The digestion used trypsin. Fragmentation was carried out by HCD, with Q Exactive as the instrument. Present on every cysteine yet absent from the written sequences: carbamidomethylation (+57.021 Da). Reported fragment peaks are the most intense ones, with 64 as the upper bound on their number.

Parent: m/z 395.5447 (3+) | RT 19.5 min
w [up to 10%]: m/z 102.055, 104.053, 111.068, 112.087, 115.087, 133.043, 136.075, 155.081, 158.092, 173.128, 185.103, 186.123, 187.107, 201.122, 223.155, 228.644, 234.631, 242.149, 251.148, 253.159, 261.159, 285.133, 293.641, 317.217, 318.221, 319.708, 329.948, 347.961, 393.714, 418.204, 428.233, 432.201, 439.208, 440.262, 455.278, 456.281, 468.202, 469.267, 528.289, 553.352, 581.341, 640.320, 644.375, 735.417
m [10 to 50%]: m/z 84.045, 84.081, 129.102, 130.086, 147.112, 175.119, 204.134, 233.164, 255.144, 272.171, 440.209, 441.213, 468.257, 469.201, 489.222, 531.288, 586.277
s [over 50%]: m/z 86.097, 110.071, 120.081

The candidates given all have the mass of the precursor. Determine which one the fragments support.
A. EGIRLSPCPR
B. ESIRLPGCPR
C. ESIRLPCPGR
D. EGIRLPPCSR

ESIRLPGCPR, labeled B.

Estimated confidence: almost certain
Peak annotations: 84.045: E-H2O immonium, 86.097: L/I immonium, 102.055: a1, 112.087: R-NH3 immonium, 133.043: C(cam) immonium, 158.092: y1-NH3, 175.119: y1, 234.631: b4-H2O^2+, 255.144: y2-NH3, 272.171: y2, 293.641: y5^2+, 428.233: y7^2+, 432.201: y3, 468.257: b4-H2O, 489.222: y4, 528.289: y9^2+, 581.341: b5-H2O, 586.277: y5, 735.417: b7-H2O